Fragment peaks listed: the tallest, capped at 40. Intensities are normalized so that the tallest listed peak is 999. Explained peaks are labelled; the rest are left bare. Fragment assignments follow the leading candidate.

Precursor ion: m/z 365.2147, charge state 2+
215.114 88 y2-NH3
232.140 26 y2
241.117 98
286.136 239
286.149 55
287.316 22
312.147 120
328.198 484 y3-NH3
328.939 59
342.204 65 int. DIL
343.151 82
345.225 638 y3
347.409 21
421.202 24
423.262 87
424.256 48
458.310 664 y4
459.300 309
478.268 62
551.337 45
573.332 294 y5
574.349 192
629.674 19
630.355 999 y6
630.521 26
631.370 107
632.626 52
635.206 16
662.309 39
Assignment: VGDILGR, 99%
Chemical formula: C31H56N10O10; Theoretical neutral mass: 728.4181 Da; Precursor mass error: -4.4 ppm; Explained intensity: 65%; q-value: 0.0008; Protein: Small ribosomal subunit protein uS5 (rpsE, B8H4F1); Species: Caulobacter vibrioides; Precursor neutral mass: 728.415 Da; Order not fixed by the main ion series: G6-R7

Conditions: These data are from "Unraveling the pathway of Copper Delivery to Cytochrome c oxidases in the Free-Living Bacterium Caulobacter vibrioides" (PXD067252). Origin (species): Caulobacter vibrioides NA1000. Conditions of this sample: strain: NA1000; material: whole cells. The enzyme used for digestion was trypsin. These spectra were measured on timsTOF Pro.